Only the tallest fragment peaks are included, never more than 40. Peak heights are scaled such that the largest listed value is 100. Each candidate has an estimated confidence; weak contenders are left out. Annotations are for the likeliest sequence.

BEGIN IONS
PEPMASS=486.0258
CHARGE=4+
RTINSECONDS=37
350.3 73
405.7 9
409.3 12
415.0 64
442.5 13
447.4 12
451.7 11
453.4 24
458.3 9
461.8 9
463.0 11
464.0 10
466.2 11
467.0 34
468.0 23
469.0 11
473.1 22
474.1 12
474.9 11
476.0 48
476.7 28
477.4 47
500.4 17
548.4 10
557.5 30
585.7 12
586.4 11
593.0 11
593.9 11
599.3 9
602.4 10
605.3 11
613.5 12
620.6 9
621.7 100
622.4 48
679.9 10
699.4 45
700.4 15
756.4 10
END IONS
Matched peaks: {"350.3": "y7^2+", "415.0": "b11^3+ or y8^2+", "500.4": "b9^2+", "557.5": "b10^2+", "602.4": "y6", "621.7": "b11^2+", "699.4": "y7", "700.4": "y7 13C"}
Rank 1: KHQKPVPALNQ[Deamidated]PGGIVEK [weak]; KHQKPVPALN[Deamidated]QPGGIVEK [very weak]; KHQ[Deamidated]KPVPALNQPGGIVEK [very weak]
Neutral mass: 1940.074 Da

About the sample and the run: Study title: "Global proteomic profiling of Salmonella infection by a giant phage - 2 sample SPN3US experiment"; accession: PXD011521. Enzyme: trypsin. For these measurements the instrument was LTQ Orbitrap Velos. Fragment m/z values are accurate only to about 0.5.